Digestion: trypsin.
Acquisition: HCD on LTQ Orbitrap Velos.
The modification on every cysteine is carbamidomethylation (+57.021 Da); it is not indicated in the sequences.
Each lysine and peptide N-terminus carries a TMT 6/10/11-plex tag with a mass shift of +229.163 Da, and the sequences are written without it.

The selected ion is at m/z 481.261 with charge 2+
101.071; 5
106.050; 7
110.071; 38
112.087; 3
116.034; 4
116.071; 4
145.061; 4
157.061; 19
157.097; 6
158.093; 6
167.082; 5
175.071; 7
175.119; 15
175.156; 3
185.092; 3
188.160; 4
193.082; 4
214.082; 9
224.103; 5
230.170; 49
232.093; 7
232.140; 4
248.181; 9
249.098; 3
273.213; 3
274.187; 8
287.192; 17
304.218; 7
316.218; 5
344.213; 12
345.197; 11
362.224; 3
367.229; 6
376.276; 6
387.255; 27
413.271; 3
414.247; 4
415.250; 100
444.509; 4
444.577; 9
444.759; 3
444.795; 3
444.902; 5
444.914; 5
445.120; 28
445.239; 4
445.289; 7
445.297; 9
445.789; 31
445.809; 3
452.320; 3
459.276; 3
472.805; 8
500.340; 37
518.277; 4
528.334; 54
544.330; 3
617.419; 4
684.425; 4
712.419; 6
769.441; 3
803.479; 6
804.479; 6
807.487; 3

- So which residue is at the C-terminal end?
  Serine, symbol S.

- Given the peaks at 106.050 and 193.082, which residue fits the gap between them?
  The gap amounts to 87.032; the matching residue is serine (S) at residue mass 87.032.

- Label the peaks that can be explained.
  {"y1 +S": 106.050, "y2 +S": 193.082, "b1 +G": 287.192, "b2 +Q": 415.250, "b3 +L": 528.334, "b5 +PS": 712.419, "b6 +G": 769.441, "y2-18": 175.071, "y3-18": 232.093, "a2": 387.255, "a3": 500.340, "a5": 684.425, "imm Q": 101.071, "intact tag": 230.170}

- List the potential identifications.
  GQLPSGSS - 0.98

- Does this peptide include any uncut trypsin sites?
  No site was missed.

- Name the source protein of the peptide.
  Semenogelin-2 (SEMG2, Q02383), residues 30 to 37.

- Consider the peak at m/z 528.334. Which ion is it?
  Identity of m/z 528.334: b3 - the first 3 residues (GQL), charge 1+.